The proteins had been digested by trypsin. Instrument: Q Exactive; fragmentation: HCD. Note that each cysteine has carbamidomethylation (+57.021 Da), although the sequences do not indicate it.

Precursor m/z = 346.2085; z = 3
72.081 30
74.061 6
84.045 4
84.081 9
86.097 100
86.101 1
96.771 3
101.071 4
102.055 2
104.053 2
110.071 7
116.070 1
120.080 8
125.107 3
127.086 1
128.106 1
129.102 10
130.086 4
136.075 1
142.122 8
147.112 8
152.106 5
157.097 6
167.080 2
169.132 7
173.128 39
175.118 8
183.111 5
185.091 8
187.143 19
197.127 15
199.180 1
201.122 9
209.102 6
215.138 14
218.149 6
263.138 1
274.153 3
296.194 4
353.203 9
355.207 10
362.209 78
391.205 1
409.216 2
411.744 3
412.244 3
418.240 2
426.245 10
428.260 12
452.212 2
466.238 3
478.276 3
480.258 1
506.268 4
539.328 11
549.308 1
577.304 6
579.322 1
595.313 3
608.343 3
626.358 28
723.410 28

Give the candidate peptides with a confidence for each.
LTVPSLAHAK (high, 99%)

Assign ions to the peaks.
147.112 is y(1), 74.061 is y(1)^2, 218.149 is y(2), 355.207 is y(3), 426.245 is y(4), 539.328 is y(5), 626.358 is y(6), 723.410 is y(7), 362.209 is y(7)^2, 411.744 is y(8)^2, 215.138 is b(2), 129.102 is y(1)-H2O, 130.086 is y(1)-NH3, 201.122 is y(2)-NH3, 409.216 is y(4)-NH3, 608.343 is y(6)-H2O, 353.203 is y(7)-H2O^2, 197.127 is b(2)-H2O, 296.194 is b(3)-H2O, 187.143 is a(2), 157.097 is PS-CO internal, 167.080 is PS-H2O internal, 185.091 is PS internal, 209.102 is AH internal, 506.268 is PSLAH internal, 577.304 is PSLAHA internal, 72.081 is imm(V), 84.081 is imm(K-NH3), 86.097 is imm(L/I), 110.071 is imm(H), 412.244 is y(8)^2 iso1

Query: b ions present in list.
b2.

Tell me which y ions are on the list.
y1, y2, y3, y4, y5, y6, y7 and y8.

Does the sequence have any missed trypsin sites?
No missed cleavages.

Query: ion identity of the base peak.
Assignment for m/z 86.097: imm(L/I), i.e. the immonium ion of leucine or isoleucine.